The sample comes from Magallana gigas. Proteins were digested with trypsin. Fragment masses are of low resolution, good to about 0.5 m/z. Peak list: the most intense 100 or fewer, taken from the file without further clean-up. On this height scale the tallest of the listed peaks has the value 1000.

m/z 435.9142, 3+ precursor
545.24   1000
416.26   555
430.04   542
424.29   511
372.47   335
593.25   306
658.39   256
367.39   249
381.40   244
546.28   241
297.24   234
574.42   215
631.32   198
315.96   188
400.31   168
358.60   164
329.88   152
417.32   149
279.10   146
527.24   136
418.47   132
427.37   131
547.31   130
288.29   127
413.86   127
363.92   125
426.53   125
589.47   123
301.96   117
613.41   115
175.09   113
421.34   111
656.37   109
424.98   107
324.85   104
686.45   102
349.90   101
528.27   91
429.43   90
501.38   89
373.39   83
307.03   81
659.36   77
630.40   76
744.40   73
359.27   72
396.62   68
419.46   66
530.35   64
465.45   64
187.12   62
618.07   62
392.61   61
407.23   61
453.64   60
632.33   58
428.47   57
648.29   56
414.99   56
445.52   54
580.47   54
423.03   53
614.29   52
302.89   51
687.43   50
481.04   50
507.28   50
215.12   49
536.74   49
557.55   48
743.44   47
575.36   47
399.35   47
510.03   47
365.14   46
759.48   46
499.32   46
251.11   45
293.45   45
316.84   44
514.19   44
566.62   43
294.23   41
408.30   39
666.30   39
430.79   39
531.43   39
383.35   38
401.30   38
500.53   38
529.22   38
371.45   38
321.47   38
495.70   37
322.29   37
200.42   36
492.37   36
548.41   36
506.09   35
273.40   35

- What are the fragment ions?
  175.09: y1, 288.29: y2, 416.26: y3, 545.24: y4, 658.39: y5, 329.88: y5^2+, 759.48: y6, 589.47: y9^2+, 400.31: b3, 648.29: b5, 324.85: b5^2+, 381.40: b6^2+, 430.04: p-H2O^3+, 401.30: b3 isotope, 417.32: y3 isotope, 546.28: y4 isotope, 659.36: y5 isotope

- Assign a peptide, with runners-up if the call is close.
  KRDFTLEQLR
Confidence: 99%

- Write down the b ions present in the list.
  b3, b5 and b6.